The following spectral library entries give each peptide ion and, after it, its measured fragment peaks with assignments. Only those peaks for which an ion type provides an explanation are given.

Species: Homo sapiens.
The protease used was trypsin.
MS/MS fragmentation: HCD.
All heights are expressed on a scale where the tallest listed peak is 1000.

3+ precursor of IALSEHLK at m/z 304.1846
	110.0720 = 154 (Imm-H)
	129.1028 = 36 (y1-H2O)
	130.0872 = 28 (y1-NH3)
	147.1133 = 31 (y1)
	157.1338 = 725 (a2)
	173.1292 = 25 (int. LS-CO)
	185.1283 = 164 (b2)
	201.1227 = 17 (int. LS)
	223.1555 = 40 (int. HL-CO)
	249.0971 = 23 (int. EH-H2O)
	251.1509 = 117 (int. HL)
	260.1972 = 73 (y2)
	267.1094 = 37 (int. EH)
	307.1682 = 20 (y5²⁺)
	336.1319 = 139 (int. SEH-H2O)
	354.1412 = 427 (int. SEH)
	363.7107 = 115 (y6²⁺)
	397.2556 = 198 (y3)
	467.2257 = 213 (int. LSEH)
	508.2843 = 36 (y4-H2O)
	526.2996 = 75 (y4)
	595.3250 = 28 (y5-H2O)
	613.3311 = 1000 (y5)
	726.4184 = 75 (y6)
Est. probability: 0.99

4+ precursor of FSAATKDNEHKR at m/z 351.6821
	102.0556 = 73 (Imm-E)
	110.0717 = 227 (Imm-H)
	112.0874 = 28 (Imm-R-NH3)
	120.0811 = 1000 (Imm-F)
	129.1123 = 21 (Imm-R)
	131.0816 = 288 (int. SA-CO)
	159.0768 = 153 (int. SA)
	175.1187 = 196 (y1)
	207.1128 = 68 (a2)
	212.1388 = 24 (int. TK-H2O)
	220.6404 = 31 (y3²⁺)
	230.1496 = 24 (int. TK)
	303.2152 = 58 (y2)
	342.1840 = 22 (y5²⁺)
	343.1762 = 27 (y8³⁺)
	366.8605 = 86 (y9³⁺)
	399.6934 = 24 (y6²⁺)
	419.5475 = 118 (y11³⁺)
	440.2725 = 30 (y3)
	463.7430 = 85 (y7²⁺)
	505.7561 = 23 (y8-NH3²⁺)
	514.2675 = 145 (y8²⁺)
	541.2721 = 68 (y9-NH3²⁺)
	549.7860 = 276 (y9²⁺)
	585.2988 = 25 (y10²⁺)
	683.3559 = 28 (y5)
	798.3831 = 78 (y6)
Est. probability: 0.99

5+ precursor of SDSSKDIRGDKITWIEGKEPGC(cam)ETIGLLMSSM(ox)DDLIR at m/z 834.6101
	104.0533 = 515 (Imm-M)
	175.1192 = 367 (y1)
	288.2030 = 147 (y2)
	401.2859 = 148 (y3)
	433.2077 = 157 (y7²⁺)
	476.7222 = 175 (y8²⁺)
	516.3137 = 133 (y4)
	542.2436 = 221 (y9²⁺)
	620.2518 = 288 (b6)
	631.3415 = 279 (y5)
	778.3783 = 274 (y6)
	795.3943 = 88 (b14²⁺)
	801.4049 = 134 (y7-CH4SO)
	831.2205 = 108 (prec-NH3⁵⁺)
	851.9442 = 132 (b15²⁺)
	852.4413 = 201 (b15²⁺+i)
	863.7418 = 88 (b23³⁺)
	865.4120 = 499 (y7)
	888.4430 = 256 (y8-CH4SO)
	897.4288 = 162 (b24³⁺)
	897.7680 = 306 (b24³⁺+i)
	916.4465 = 262 (b16²⁺)
	926.4490 = 89 (y16-H2O²⁺)
	934.4250 = 87 (y8-H2O)
	935.1312 = 134 (b25³⁺)
	952.4404 = 972 (y8)
	954.1380 = 1000 (b26³⁺)
	991.8326 = 775 (b27³⁺)
	1019.4866 = 190 (y9-CH4SO)
	1029.5240 = 424 (b28³⁺)
	1073.5452 = 193 (b19²⁺)
	1083.4811 = 637 (y9)
	1196.5607 = 158 (y10)
	1366.6649 = 95 (y12)
Est. probability: 0.99